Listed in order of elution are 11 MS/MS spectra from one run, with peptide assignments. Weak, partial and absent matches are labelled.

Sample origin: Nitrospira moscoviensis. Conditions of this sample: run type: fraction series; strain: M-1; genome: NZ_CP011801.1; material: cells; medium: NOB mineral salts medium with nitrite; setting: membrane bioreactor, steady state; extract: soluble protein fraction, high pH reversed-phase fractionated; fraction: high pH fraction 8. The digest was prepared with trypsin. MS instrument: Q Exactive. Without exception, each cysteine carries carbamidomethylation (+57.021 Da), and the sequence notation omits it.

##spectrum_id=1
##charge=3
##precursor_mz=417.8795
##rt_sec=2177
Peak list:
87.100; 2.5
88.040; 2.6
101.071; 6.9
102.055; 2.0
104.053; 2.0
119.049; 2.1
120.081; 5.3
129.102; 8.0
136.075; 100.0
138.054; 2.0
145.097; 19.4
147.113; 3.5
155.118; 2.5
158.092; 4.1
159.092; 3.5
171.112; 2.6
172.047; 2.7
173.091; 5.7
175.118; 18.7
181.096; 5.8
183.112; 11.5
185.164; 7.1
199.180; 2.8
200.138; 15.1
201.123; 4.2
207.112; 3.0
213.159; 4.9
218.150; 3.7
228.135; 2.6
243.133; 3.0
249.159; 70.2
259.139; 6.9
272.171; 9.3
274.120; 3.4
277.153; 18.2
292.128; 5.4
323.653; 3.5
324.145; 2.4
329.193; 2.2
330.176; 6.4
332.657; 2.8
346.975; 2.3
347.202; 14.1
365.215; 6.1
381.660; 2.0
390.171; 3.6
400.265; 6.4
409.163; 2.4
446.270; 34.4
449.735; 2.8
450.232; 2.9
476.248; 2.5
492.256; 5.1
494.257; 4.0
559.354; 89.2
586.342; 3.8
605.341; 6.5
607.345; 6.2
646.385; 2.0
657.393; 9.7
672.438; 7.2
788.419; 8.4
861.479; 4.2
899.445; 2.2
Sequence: TAYQMAWKPR (highly likely, 95%)
Modified residues: none | Formula: C57H86N16O14S | Matched intensity: 32% | Source protein: Alginate export domain-containing protein (NITMOv2_4425, A0A0K2GIM6) | Protein's organism: Nitrospira moscoviensis
Annotated peaks: imm Q at 101.071; imm M at 104.053; imm Y at 136.075; a2 at 145.097; y1-NH3 at 158.092; imm W at 159.092; b2 at 173.091; y1 at 175.118; y2 at 272.171; y5++ at 329.193; y3 at 400.265; y7-NH3++ at 450.232; y4 at 586.342; y6 at 788.419; y7-NH3 at 899.445

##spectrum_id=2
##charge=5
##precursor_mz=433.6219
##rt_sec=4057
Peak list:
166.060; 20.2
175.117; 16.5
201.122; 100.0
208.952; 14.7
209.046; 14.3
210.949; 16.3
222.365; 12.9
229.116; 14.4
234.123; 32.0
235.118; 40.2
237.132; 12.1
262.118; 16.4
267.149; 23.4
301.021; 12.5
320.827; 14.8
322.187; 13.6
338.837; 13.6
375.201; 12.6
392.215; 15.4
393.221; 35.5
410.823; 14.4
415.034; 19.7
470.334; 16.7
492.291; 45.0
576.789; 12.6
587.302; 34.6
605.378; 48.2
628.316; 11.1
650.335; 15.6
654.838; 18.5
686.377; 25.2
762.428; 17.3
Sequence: DLFFPHVGLENHAVGHAFR selected as M+1 (highly likely, 90%)
Modified residues: none | Formula: C101H143N29O25 | Matched intensity: 33% | Source protein: Glycoside hydrolase 15-related protein (NITMOv2_4215, A0A0K2GIA9) | Protein's organism: Nitrospira moscoviensis
Annotated peaks: y1 at 175.117; a2 at 201.122; b2 at 229.116; y2 at 322.187; y3 at 393.221; y5 at 587.302; y6 at 686.377

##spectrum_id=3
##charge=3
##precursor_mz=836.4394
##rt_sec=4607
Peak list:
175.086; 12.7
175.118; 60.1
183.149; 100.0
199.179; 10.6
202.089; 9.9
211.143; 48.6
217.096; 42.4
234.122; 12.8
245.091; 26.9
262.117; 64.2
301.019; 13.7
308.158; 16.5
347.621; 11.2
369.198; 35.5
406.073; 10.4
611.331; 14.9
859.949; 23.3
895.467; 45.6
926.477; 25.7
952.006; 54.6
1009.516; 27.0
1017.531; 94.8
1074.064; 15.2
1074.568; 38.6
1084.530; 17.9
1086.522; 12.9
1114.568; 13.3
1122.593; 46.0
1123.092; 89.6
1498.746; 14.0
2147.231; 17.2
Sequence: FNPIMLAMRPHIGTPAFIEGHR selected as M+2 (almost certain, 99%)
Modified residues: none | Formula: C114H177N33O27S2 | Matched intensity: 80% | Source protein: Putative Oxidoreductase, Gfo/Idh/MocA family (NITMOv2_3534, A0A0K2GG66) | Protein's organism: Nitrospira moscoviensis
Annotated peaks: y1 at 175.118; int PI-CO at 183.149; int PI at 211.143; a2 at 234.122; b2-NH3 at 245.091; b2 at 262.117; y3 at 369.198; y5 at 611.331; y15++ at 859.949; y16++ at 895.467; y8 at 926.477; y17++ at 952.006; y9-H2O at 1009.516; y18++ at 1017.531; y19++ at 1074.064; b9 at 1074.568; y20++ at 1122.593; y20++ isotope at 1123.092

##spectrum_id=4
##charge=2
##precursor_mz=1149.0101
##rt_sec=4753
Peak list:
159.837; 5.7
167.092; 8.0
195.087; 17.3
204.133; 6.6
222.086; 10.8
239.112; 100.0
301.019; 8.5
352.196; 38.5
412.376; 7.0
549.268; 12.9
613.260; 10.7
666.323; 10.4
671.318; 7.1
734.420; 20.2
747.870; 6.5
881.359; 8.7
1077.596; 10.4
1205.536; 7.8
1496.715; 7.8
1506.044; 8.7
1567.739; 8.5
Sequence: THIGQEVDFTWTHMFM(+15.99)DGK selected as M+1 (highly likely, 85%); THIGQEVDFTWTHM(+15.99)FMDGK selected as M+1 (less likely, 5%)
These differ only in where the modification sits.
Modified residues: oxidation on M16 | Formula: C102H146N26O31S2 | Matched intensity: 61% | Source protein: Alginate export domain-containing protein (NITMOv2_4425, A0A0K2GIM6) | Protein's organism: Nitrospira moscoviensis
Annotated peaks for the first candidate: y2 at 204.133; b2 at 239.112; b3 at 352.196; y5-CH4SO at 549.268; y5 at 613.260; b6 at 666.323; y7 at 881.359; y10-CH4SO at 1205.536

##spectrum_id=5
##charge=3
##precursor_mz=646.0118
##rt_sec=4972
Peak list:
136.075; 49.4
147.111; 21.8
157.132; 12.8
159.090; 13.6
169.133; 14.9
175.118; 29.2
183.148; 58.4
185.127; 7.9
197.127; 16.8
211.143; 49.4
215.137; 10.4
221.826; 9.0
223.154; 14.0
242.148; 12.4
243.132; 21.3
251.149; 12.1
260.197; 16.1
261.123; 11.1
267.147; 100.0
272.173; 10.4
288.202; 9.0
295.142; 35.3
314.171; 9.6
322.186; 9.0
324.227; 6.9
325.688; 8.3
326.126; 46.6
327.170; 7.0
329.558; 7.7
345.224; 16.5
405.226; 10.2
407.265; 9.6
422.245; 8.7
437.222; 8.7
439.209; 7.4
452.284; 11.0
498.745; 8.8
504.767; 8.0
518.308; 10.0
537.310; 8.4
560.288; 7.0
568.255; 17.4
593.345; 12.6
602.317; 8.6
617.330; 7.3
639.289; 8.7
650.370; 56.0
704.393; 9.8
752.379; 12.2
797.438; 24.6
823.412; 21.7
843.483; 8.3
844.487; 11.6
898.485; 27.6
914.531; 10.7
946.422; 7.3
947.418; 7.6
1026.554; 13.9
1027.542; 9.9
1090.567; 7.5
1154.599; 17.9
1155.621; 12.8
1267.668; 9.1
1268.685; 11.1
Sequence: FFYPILQQTFPHQLR selected as M+1 (almost certain, 99%)
Modified residues: none | Formula: C95H135N23O21 | Matched intensity: 36% | Source protein: Metal-dependent carboxypeptidase (NITMOv2_0918, A0A0K2G9S9) | Protein's organism: Nitrospira moscoviensis
Annotated peaks: imm Y at 136.075; y1 at 175.118; a2 at 267.147; y2 at 288.202; b2 at 295.142; int PIL at 324.227; y5++ at 325.688; int PILQ at 452.284; y8-H2O++ at 504.767; y5 at 650.370; y6 at 797.438; y7 at 898.485; y9 at 1154.599

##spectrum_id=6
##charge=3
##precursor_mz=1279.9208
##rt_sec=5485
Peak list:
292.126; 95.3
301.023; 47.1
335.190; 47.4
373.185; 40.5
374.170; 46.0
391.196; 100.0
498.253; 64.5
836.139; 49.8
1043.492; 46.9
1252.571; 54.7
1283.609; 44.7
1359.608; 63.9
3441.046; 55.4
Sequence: QYVIFGNHSLFGHFDWANTGYSHDGVM(+15.99)LQYSTK selected as M+2 (about even, 50%)
Annotated peaks: b2 at 292.126; y3 at 335.190; b3-H2O at 373.185; b3-NH3 at 374.170; b3 at 391.196; y4 at 498.253

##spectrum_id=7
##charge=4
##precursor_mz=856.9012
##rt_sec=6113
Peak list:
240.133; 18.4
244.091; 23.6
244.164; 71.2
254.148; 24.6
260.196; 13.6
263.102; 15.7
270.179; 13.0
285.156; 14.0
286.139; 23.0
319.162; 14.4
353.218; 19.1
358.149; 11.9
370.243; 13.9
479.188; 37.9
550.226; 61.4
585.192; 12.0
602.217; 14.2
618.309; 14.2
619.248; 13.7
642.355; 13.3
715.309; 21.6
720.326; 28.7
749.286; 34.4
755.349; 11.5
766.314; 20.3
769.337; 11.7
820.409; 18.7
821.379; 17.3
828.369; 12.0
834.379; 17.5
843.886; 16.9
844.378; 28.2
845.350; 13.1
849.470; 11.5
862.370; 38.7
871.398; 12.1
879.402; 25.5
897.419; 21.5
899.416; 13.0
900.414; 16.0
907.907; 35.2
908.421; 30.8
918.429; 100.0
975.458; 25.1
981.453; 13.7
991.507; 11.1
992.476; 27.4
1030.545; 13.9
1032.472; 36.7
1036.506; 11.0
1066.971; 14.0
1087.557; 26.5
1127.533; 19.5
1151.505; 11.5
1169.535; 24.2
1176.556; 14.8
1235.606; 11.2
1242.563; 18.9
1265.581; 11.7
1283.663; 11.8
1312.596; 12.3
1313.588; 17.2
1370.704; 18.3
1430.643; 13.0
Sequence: FDNAGNFIILWGNFGAANANFHNPTGIACDGK selected as M+1 (almost certain, 98%)
Modified residues: only the fixed ones | Formula: C154H219N43O45S | Matched intensity: 52% | Source protein: Putative NHL repeat protein (NITMOv2_1342, A0A0K2G9Z7) | Protein's organism: Nitrospira moscoviensis
Annotated peaks: b2 at 263.102; y3 at 319.162; int WGN at 358.149; y4 at 479.188; y5 at 550.226; b6-NH3 at 602.217; b6 at 619.248; y7 at 720.326; b7-NH3 at 749.286; b7 at 766.314; y8 at 821.379; y16++ at 843.886; b8-NH3 at 862.370; b8 at 879.402; y18-NH3++ at 899.416; y9-H2O at 900.414; y18++ at 907.907; y9 at 918.429; b9-NH3 at 975.458; y19++ at 981.453; b9 at 992.476; y10 at 1032.472; y21++ at 1066.971; b10-H2O at 1087.557; y11-H2O at 1151.505; y11 at 1169.535; y13 at 1430.643

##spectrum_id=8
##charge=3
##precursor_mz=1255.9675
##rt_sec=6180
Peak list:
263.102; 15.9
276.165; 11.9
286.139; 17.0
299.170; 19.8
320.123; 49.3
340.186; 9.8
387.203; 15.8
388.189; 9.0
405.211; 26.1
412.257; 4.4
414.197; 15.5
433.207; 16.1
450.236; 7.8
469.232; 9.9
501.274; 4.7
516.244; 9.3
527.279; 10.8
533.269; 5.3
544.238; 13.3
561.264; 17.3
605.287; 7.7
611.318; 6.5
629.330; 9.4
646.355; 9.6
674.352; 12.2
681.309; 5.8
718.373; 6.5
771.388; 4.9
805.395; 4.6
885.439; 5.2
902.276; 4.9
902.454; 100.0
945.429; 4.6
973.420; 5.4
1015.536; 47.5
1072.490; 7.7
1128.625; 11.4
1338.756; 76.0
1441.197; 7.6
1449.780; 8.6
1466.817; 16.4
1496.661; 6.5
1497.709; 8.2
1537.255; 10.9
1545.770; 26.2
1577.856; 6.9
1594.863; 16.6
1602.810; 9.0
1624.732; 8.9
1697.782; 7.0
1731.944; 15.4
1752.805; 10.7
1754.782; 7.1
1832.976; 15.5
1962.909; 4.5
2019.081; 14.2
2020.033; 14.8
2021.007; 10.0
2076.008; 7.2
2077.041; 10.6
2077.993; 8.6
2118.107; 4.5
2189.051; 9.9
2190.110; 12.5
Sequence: FDGLQLPIEESSSGWVWTHQQPLIIPSLAEETR selected as M+2 (almost certain, 99%)
Modified residues: none | Formula: C171H259N43O53 | Matched intensity: 73% | Source protein: Sigma-54 dependent transcriptional regulator (NITMOv2_0015, A0A0K2G6I8) | Protein's organism: Nitrospira moscoviensis
Annotated peaks: b2 at 263.102; y2 at 276.165; int DGL at 286.139; int GLQ at 299.170; b3 at 320.123; int PIE at 340.186; y3-H2O at 387.203; y3 at 405.211; int DGLQ at 414.197; b4 at 433.207; y4-H2O at 516.244; a5 at 533.269; b5-NH3 at 544.238; b5 at 561.264; y5 at 605.287; a6 at 646.355; b6 at 674.352; y6 at 718.373; y7 at 805.395; y8 at 902.454; y9 at 1015.536; y10 at 1128.625; y12 at 1338.756; y13-NH3 at 1449.780; y13 at 1466.817; y27-NH3++ at 1537.255; y27++ at 1545.770; y14-NH3 at 1577.856; y14 at 1594.863; y15 at 1731.944; y16 at 1832.976; y17 at 2019.081; y18 at 2118.107

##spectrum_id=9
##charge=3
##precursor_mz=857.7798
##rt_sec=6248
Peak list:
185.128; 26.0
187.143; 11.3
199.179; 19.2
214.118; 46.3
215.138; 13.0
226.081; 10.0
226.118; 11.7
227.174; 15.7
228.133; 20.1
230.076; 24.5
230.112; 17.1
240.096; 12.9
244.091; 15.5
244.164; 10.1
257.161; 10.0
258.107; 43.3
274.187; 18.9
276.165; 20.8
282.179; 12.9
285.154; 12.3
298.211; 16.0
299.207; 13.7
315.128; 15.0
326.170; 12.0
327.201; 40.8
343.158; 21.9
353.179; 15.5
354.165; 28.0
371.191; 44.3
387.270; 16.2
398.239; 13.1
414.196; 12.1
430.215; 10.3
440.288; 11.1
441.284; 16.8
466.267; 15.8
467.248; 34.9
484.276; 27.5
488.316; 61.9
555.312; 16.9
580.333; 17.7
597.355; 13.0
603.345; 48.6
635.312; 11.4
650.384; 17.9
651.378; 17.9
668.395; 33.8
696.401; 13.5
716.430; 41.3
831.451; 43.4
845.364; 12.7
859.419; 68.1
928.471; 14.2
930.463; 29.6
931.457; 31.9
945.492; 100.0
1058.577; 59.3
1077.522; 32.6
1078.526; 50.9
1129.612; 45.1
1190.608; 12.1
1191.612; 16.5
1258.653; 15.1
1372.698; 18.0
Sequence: QEILLALNDSTNEALNDIDTLVR selected as M+1 (almost certain, 98%)
Modified residues: none | Formula: C109H184N30O41 | Matched intensity: 65% | Source protein: Novel STAND NTPase 5 domain-containing protein (NITMOv2_0746, A0A0K2G995) | Protein's organism: Nitrospira moscoviensis
Annotated peaks: int LA at 185.128; int TL-CO at 187.143; int IL-CO at 199.179; int TL at 215.138; int NE-H2O at 226.081; int IL at 227.174; int LN at 228.133; int ND at 230.076; a2 at 230.112; b2-H2O at 240.096; int NE at 244.091; y2-NH3 at 257.161; b2 at 258.107; y2 at 274.187; int LLA at 298.211; int NEA at 315.128; int LND at 343.158; b3-H2O at 353.179; b3-NH3 at 354.165; b3 at 371.191; y3 at 387.270; int ALND at 414.196; b4-H2O at 466.267; b4-NH3 at 467.248; b4 at 484.276; y4 at 488.316; b5-NH3 at 580.333; b5 at 597.355; y5 at 603.345; b6-H2O at 650.384; b6 at 668.395; y6 at 716.430; y7 at 831.451; y8-NH3 at 928.471; y8 at 945.492; y9 at 1058.577; y10 at 1129.612; y11 at 1258.653; y12 at 1372.698

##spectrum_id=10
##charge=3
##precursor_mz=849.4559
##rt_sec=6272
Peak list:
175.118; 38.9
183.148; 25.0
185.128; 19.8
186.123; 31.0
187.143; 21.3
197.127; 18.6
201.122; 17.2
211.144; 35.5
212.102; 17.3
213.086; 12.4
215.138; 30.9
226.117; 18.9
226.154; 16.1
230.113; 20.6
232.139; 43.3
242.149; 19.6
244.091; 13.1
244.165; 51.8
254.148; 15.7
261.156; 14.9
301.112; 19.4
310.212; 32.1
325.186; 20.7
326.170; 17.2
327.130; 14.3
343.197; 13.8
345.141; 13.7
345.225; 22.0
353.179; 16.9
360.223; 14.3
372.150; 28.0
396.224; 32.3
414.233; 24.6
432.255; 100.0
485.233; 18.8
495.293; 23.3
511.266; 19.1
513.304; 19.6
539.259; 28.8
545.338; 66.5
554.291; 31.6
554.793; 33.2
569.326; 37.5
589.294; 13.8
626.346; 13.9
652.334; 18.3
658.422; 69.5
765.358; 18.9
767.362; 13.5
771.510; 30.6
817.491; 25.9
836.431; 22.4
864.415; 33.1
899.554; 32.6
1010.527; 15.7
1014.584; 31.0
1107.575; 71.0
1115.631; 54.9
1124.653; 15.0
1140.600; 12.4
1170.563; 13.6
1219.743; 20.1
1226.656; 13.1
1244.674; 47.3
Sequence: AGTLAVMLSDGATIETDQLLISIGR selected as M+1 (almost certain, 99%)
Modified residues: none | Formula: C109H189N29O38S | Matched intensity: 53% | Source protein: Dihydrolipoyl dehydrogenase (lpd, A0A0K2GBB3) | Protein's organism: Nitrospira moscoviensis
Annotated peaks: y1 at 175.118; int LA at 185.128; int TL-CO at 187.143; int TL-H2O at 197.127; int LS at 201.122; b3-H2O at 212.102; int TL at 215.138; b3 at 230.113; y2 at 232.139; int QL at 242.149; int DQ at 244.091; b4-H2O at 325.186; int TDQ-H2O at 327.130; b4 at 343.197; int TDQ at 345.141; y3 at 345.225; b5-H2O at 396.224; b5 at 414.233; y4 at 432.255; b6-H2O at 495.293; b6 at 513.304; y5 at 545.338; y6 at 658.422; y7 at 771.510; y8 at 899.554; y9 at 1014.584; y10 at 1115.631; b13-H2O at 1170.563; y11-H2O at 1226.656; y11 at 1244.674

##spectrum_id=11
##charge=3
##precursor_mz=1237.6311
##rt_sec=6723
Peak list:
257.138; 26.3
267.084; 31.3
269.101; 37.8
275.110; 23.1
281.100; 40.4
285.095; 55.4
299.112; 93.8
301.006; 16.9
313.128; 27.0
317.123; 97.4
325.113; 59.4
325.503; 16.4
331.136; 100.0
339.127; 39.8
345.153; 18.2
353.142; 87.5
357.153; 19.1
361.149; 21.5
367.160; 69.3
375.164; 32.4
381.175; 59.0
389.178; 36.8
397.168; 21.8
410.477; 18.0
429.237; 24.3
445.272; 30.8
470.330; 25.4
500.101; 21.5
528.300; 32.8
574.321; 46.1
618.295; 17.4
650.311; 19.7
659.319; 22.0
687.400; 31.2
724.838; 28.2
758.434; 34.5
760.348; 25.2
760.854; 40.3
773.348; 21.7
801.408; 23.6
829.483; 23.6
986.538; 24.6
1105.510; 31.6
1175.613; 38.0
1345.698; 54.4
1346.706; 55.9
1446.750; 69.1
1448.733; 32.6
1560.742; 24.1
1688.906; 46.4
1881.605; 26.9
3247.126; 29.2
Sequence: ISLDVSGMDLATNMALM(+15.99)GAIGAITGLTNMAALEQAVK selected as M+3 (highly likely, 85%)
Modified residues: oxidation on M17 | Formula: C157H271N41O53S4 | Matched intensity: 23% | Source protein: 2-oxoglutarate:ferredoxin oxidoreductase, gamma subunit (forC, A0A0K2G856) | Protein's organism: Nitrospira moscoviensis
Annotated peaks: b4 at 429.237; y4 at 445.272; b5 at 528.300; y5 at 574.321; y6 at 687.400; y7 at 758.434; y8 at 829.483; y11 at 1175.613; y13 at 1345.698; y13 isotope at 1346.706; y14 at 1446.750